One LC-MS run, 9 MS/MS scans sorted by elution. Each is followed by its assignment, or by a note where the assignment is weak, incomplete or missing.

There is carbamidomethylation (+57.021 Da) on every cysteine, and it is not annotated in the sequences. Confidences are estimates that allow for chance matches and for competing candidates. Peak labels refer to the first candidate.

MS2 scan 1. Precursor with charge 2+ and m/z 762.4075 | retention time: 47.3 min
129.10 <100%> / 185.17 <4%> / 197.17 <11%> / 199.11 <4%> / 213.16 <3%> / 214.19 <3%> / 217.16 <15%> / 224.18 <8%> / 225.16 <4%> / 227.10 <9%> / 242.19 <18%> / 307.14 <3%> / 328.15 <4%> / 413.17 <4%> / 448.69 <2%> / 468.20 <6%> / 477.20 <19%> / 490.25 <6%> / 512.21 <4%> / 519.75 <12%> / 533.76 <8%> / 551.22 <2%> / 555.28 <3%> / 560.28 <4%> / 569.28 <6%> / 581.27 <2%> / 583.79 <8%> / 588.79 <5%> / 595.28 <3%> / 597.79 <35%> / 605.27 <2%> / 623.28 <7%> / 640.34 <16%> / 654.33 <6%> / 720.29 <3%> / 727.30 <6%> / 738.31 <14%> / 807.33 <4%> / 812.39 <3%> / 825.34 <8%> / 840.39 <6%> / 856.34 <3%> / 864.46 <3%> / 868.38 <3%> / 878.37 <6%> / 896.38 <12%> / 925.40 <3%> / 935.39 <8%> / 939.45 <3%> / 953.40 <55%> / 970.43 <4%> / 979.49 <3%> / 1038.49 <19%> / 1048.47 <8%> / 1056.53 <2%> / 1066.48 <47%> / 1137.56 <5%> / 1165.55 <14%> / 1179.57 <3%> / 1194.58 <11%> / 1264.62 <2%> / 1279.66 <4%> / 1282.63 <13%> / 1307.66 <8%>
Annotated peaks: 217.16 (y2), 1056.53 (y11), 1282.63 (y13), 242.19 (b2), 864.46 (b8), 979.49 (b9), 490.25 (b9++), 1137.56 (b11), 569.28 (b11++), 1194.58 (b12), 597.79 (b12++), 1307.66 (b13), 654.33 (b13++), 1264.62 (y13-H2O), 224.18 (b2-H2O), 225.16 (b2-NH3), 560.28 (b11-H2O++), 588.79 (b12-H2O++), 214.19 (a2), 1279.66 (a13), 328.15 (int. PET), 623.28 (int. PETGTH)
Best candidate: KLPETGTHDSAGLVV
Certainty: almost certain
Other contenders: nothing close
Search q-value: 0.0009

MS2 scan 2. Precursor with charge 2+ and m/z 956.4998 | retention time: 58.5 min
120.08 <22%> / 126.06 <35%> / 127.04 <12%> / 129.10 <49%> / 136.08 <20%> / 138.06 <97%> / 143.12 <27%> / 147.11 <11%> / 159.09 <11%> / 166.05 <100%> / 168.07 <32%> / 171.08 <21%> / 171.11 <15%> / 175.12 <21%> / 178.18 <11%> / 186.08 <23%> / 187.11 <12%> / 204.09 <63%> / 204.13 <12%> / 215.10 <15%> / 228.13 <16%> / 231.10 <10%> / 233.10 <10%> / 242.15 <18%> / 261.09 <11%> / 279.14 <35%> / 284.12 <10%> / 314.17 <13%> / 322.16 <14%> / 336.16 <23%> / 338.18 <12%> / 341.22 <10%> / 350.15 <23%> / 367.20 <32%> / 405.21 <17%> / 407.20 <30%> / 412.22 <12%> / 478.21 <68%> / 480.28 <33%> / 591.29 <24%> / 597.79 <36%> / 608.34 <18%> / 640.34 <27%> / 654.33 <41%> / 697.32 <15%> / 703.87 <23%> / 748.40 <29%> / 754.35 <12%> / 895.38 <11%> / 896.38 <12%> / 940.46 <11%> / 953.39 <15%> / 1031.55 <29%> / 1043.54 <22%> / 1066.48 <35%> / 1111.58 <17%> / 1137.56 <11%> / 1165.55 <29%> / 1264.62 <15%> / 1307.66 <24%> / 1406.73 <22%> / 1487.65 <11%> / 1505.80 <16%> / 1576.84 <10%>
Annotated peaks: 166.05 (y1), 279.14 (y2), 336.16 (y3), 407.20 (y4), 1137.56 (b11), 597.79 (b12++), 1307.66 (b13), 654.33 (b13++), 1406.73 (b14), 703.87 (b14++), 1505.80 (b15), 1576.84 (b16), 608.34 (b6-H2O), 228.13 (int. VAG), 242.15 (int. AGL), 341.22 (int. AGLV)
Best candidate: KLPETGTHDSAGLVVAGLM[Oxidation]
Certainty: highly likely
Other contenders: nothing close
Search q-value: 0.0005

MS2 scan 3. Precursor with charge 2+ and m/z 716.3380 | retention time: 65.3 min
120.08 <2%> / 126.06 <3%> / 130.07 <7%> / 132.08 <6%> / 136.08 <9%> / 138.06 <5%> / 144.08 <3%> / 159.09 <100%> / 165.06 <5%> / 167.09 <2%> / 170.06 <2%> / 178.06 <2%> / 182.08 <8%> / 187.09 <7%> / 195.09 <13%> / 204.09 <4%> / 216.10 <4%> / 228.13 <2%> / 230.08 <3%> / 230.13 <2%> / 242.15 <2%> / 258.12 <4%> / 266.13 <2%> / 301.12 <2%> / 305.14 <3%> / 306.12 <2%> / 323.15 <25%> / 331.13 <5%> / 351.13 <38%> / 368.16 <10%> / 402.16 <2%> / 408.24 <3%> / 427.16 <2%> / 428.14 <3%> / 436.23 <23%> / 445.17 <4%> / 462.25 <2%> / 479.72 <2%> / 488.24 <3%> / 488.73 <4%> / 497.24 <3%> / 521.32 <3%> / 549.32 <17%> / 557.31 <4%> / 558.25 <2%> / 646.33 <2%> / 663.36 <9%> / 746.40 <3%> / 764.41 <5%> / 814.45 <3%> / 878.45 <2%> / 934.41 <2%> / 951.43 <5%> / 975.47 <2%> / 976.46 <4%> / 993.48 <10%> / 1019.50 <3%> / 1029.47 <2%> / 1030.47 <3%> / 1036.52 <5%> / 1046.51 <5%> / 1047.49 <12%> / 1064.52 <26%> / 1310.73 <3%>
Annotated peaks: 182.08 (y1), 368.16 (y2), 195.09 (b2), 323.15 (b3), 436.23 (b4), 549.32 (b5), 663.36 (b6), 764.41 (b7), 878.45 (b8), 993.48 (b9), 497.24 (b9++), 1064.52 (b10), 305.14 (b3-H2O), 306.12 (b3-NH3), 646.33 (b6-NH3), 746.40 (b7-H2O), 975.47 (b9-H2O), 976.46 (b9-NH3), 488.24 (b9-H2O++), 488.73 (b9-NH3++), 1046.51 (b10-H2O), 1047.49 (b10-NH3), 167.09 (a2), 408.24 (a4), 521.32 (a5), 1036.52 (a10), 216.10 (int. NT), 228.13 (int. LN), 230.08 (int. ND), 230.13 (int. AW-CO), 242.15 (int. QI), 258.12 (int. AW), 266.13 (int. HQ), 301.12 (int. NDA), 331.13 (int. TND), 402.16 (int. TNDA), 445.17 (int. NTND), 136.08 (imm(Y)), 159.09 (imm(W))
Best candidate: GHQILNTNDAWY
Certainty: almost certain
Other contenders: nothing close
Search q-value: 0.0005

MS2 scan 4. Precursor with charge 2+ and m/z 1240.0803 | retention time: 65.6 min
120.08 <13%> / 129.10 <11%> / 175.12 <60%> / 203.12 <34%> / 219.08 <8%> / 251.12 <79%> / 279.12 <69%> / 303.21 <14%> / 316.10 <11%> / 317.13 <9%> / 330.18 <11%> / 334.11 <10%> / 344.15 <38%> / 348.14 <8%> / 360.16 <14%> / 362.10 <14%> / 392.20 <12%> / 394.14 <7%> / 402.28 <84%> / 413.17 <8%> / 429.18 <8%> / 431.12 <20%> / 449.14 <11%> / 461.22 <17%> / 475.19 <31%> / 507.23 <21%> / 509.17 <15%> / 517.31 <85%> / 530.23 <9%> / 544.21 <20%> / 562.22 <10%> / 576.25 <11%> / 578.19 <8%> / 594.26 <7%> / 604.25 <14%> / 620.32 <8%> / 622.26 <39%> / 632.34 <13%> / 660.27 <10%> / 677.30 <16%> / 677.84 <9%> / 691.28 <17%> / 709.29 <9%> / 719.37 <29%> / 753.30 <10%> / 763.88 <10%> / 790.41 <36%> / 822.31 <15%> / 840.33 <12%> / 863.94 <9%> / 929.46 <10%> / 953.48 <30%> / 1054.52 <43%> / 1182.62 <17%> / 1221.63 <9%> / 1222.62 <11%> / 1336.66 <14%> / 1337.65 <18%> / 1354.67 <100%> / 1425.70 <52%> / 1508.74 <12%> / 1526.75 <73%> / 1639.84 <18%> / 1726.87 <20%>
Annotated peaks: 175.12 (y1), 303.21 (y2), 402.28 (y3), 517.31 (y4), 632.34 (y5), 719.37 (y6), 790.41 (y7), 953.48 (y8), 1054.52 (y9), 1182.62 (y10), 620.32 (y11++), 1354.67 (y12), 677.84 (y12++), 1425.70 (y13), 1526.75 (y14), 763.88 (y14++), 1639.84 (y15), 1726.87 (y16), 863.94 (y16++), 929.46 (y17++), 279.12 (b2), 392.20 (b3), 507.23 (b4), 622.26 (b5), 753.30 (b6), 840.33 (b7), 1221.63 (y11-H2O), 1222.62 (y11-NH3), 1336.66 (y12-H2O), 1337.65 (y12-NH3), 1508.74 (y14-H2O), 604.25 (b5-H2O), 822.31 (b7-H2O), 251.12 (a2), 594.26 (a5), 219.08 (int. MS), 316.10 (int. DMS-H2O), 334.11 (int. DMS), 344.15 (int. LDD), 360.16 (int. MLD), 362.10 (int. DDM), 449.14 (int. DDMS), 475.19 (int. MLDD), 120.08 (imm(F))
Best candidate: FMLDDMSITAN[Deamidated]GKTYASDDVKR
Certainty: almost certain
Other contenders: nothing close
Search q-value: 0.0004

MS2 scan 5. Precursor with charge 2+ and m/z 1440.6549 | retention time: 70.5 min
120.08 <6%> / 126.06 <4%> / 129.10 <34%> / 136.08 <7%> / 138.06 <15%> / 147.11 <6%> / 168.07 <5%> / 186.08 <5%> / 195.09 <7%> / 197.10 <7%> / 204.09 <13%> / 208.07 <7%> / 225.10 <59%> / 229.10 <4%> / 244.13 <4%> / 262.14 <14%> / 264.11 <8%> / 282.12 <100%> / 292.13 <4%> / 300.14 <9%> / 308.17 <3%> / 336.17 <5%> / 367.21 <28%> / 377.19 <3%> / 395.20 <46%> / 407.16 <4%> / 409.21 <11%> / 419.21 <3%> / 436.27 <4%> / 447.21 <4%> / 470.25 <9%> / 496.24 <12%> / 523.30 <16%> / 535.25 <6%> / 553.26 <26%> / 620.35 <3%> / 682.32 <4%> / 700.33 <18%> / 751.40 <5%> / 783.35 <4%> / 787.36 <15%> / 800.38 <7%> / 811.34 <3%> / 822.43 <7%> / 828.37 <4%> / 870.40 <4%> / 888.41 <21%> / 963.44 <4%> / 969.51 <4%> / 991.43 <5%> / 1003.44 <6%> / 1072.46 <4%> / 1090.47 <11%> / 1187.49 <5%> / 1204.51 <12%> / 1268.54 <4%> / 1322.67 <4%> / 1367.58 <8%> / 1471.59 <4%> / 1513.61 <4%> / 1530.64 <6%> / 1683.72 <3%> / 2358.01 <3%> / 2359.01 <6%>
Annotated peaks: 147.11 (y1), 262.14 (y2), 409.21 (y3), 496.24 (y4), 553.26 (y5), 700.33 (y6), 787.36 (y7), 888.41 (y8), 1003.44 (y9), 1090.47 (y10), 1204.51 (y11), 1367.58 (y12), 1530.64 (y13), 2358.01 (y21), 225.10 (b2), 282.12 (b3), 395.20 (b4), 523.30 (b5), 620.35 (b6), 751.40 (b7), 822.43 (b8), 969.51 (b9), 129.10 (y1-H2O), 244.13 (y2-H2O), 535.25 (y5-H2O), 682.32 (y6-H2O), 870.40 (y8-H2O), 1072.46 (y10-H2O), 1187.49 (y11-NH3), 1513.61 (y13-NH3), 1683.72 (y15-NH3), 264.11 (b3-H2O), 377.19 (b4-H2O), 197.10 (a2), 367.21 (a4), 195.09 (int. HG), 229.10 (int. PM), 292.13 (int. SFG), 300.14 (int. PMA), 308.17 (int. HGL), 407.16 (int. GSFD), 436.27 (int. HGLK), 447.21 (int. PMAF), 120.08 (imm(F)), 136.08 (imm(Y)), 2359.01 (y21 13C)
Best candidate: SHGLKPMAFND[Dehydrated]GIYYNSDTSFGSFDK
Certainty: highly likely
Other contenders: nothing close
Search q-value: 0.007

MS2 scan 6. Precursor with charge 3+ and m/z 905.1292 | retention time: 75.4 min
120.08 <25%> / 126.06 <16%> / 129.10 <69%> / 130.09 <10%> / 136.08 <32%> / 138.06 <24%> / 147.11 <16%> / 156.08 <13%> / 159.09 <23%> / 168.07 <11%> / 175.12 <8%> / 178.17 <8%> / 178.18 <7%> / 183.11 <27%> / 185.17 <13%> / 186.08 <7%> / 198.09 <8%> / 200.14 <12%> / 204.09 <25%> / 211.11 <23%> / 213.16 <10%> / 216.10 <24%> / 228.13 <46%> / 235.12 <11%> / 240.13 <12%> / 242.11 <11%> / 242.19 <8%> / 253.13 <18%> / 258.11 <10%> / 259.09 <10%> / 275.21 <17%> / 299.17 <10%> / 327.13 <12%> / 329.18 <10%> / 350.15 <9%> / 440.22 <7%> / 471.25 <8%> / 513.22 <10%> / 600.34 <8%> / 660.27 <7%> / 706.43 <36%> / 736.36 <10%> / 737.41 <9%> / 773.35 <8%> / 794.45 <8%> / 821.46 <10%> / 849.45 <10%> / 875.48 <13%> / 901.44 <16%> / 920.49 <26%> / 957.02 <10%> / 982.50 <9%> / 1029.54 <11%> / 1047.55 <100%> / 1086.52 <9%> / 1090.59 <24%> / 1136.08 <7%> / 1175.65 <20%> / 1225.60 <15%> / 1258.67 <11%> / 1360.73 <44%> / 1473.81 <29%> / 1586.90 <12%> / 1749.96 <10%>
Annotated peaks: 147.11 (y1), 275.21 (y2), 706.43 (y7), 821.46 (y8), 1047.55 (y10), 1175.65 (y11), 1360.73 (y13), 1473.81 (y14), 737.41 (y14++), 1586.90 (y15), 1749.96 (y16), 875.48 (y16++), 957.02 (y17++), 1136.08 (y20++), 228.13 (b2), 329.18 (b3), 129.10 (y1-H2O), 130.09 (y1-NH3), 1029.54 (y10-H2O), 211.11 (b2-NH3), 200.14 (a2), 198.09 (int. NT-H2O), 216.10 (int. NT), 242.19 (int. LK), 299.17 (int. LGQ), 327.13 (int. YY), 350.15 (int. WY), 440.22 (int. YYI), 513.22 (int. WYY), 120.08 (imm(F)), 136.08 (imm(Y)), 159.09 (imm(W))
Best candidate: LNTNGDWYYILGQKPEDGGGFLKK
Certainty: almost certain
Other contenders: nothing close
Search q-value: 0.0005

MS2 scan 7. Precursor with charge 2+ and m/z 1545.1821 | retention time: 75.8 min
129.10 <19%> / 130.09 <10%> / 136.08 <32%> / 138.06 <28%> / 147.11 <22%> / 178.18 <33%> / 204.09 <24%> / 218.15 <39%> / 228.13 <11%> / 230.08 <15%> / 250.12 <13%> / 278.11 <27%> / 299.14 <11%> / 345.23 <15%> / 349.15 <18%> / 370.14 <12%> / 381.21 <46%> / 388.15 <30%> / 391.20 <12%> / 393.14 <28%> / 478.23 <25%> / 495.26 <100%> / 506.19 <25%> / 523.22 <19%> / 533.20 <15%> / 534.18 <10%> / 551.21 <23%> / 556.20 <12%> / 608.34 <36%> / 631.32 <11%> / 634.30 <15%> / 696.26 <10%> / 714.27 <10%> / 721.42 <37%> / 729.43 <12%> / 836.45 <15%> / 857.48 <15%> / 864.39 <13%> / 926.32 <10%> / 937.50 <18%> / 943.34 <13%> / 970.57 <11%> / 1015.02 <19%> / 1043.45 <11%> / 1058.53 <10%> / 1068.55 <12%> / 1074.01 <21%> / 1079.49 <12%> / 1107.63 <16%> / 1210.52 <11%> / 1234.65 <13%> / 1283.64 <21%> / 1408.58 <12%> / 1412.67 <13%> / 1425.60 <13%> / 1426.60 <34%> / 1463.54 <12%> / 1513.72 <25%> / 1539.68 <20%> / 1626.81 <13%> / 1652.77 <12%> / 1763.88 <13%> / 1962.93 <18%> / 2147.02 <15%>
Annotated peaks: 147.11 (y1), 218.15 (y2), 381.21 (y3), 495.26 (y4), 608.34 (y5), 721.42 (y6), 836.45 (y7), 937.50 (y8), 1068.55 (y9), 1283.64 (y11), 1412.67 (y12), 1513.72 (y13), 1626.81 (y14), 1763.88 (y15), 2147.02 (y19), 1074.01 (y19++), 388.15 (b4), 551.21 (b5), 714.27 (b6), 943.34 (b8), 1463.54 (b13), 129.10 (y1-H2O), 130.09 (y1-NH3), 478.23 (y4-NH3), 370.14 (b4-H2O), 533.20 (b5-H2O), 534.18 (b5-NH3), 696.26 (b6-H2O), 926.32 (b8-NH3), 523.22 (a5), 228.13 (int. IN), 230.08 (int. ND), 250.12 (int. YN-CO), 278.11 (int. YN), 349.15 (int. NYA), 391.20 (int. INY), 393.14 (int. NDY), 556.20 (int. NDYY), 634.30 (int. PN[Deamidated]GNHL), 136.08 (imm(Y))
Best candidate: GTNDYYNDPN[Deamidated]GNHLTESQMTDLINYAK
Certainty: more likely than not
Other contenders: GTNDYYNDPNGN[Deamidated]HLTESQMTDLINYAK (less likely)
These differ only in where the modification sits.

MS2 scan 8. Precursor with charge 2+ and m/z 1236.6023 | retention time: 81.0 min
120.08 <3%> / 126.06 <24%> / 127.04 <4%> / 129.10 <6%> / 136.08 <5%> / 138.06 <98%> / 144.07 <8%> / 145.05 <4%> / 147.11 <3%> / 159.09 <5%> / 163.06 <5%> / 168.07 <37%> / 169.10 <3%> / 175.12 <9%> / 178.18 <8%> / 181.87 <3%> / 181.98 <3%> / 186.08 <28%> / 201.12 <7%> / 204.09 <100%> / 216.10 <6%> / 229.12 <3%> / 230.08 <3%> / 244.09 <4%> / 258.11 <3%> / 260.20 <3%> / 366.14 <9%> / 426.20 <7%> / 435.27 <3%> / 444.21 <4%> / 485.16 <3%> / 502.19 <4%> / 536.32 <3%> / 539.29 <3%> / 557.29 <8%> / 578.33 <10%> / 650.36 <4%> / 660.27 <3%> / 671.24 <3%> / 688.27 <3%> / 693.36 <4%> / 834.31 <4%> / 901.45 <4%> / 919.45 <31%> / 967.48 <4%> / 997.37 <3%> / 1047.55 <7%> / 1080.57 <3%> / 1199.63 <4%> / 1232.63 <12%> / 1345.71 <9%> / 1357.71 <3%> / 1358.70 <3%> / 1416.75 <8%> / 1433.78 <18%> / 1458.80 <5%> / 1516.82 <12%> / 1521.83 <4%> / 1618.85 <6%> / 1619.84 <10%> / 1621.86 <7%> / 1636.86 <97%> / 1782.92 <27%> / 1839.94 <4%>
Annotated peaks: 147.11 (y1), 260.20 (y2), 578.33 (y6), 693.36 (y7), 919.45 (y9), 1047.55 (y10), 1232.63 (y12), 1345.71 (y13), 1458.80 (y14), 1621.86 (y15), 216.10 (b2), 502.19 (b5), 688.27 (b6), 129.10 (y1-H2O), 901.45 (y9-H2O), 485.16 (b5-NH3), 671.24 (b6-NH3), 834.31 (b7-NH3), 997.37 (b8-NH3), 120.08 (imm(F)), 136.08 (imm(Y)), 159.09 (imm(W))
Best candidate: NTNGDWYYILGQKPEDGGGFLK
Certainty: almost certain
Other contenders: nothing close
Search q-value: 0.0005

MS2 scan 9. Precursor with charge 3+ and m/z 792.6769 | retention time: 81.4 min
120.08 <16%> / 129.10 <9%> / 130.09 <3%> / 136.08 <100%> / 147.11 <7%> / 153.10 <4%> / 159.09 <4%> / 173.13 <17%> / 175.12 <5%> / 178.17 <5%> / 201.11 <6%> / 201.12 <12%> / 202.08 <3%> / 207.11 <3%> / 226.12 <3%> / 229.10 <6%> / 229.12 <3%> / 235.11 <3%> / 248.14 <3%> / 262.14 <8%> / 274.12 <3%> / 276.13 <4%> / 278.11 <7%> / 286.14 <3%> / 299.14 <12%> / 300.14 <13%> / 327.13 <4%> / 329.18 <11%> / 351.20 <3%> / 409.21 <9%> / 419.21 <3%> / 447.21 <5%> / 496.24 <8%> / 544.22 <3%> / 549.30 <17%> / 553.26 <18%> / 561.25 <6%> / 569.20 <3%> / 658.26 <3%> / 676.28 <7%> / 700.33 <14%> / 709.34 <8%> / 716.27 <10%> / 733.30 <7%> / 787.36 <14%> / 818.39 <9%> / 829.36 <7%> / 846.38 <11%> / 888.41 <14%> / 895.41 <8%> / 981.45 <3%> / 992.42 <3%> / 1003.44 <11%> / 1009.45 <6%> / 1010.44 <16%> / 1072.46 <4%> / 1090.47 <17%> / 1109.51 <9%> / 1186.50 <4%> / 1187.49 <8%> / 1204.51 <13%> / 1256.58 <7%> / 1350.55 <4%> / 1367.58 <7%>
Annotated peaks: 147.11 (y1), 262.14 (y2), 409.21 (y3), 496.24 (y4), 553.26 (y5), 700.33 (y6), 787.36 (y7), 888.41 (y8), 1003.44 (y9), 1090.47 (y10), 1204.51 (y11), 1367.58 (y12), 229.10 (b2), 300.14 (b3), 447.21 (b4), 561.25 (b5), 676.28 (b6), 733.30 (b7), 846.38 (b8), 1009.45 (b9), 129.10 (y1-H2O), 130.09 (y1-NH3), 1072.46 (y10-H2O), 1186.50 (y11-H2O), 1187.49 (y11-NH3), 1350.55 (y12-NH3), 544.22 (b5-NH3), 658.26 (b6-H2O), 716.27 (b7-NH3), 829.36 (b8-NH3), 992.42 (b9-NH3), 201.11 (a2), 419.21 (a4), 818.39 (a8), 981.45 (a9), 202.08 (int. NS), 207.11 (int. SF-CO), 235.11 (int. SF), 278.11 (int. YN), 286.14 (int. DGI), 299.14 (int. YY-CO), 327.13 (int. YY), 120.08 (imm(F)), 136.08 (imm(Y))
Best candidate: PMAFNDGIYYNSDTSFGSFDK
Certainty: almost certain
Other contenders: nothing close
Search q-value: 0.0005

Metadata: Digestion protease: trypsin. Data were collected with HCD fragmentation on Orbitrap Fusion Lumos.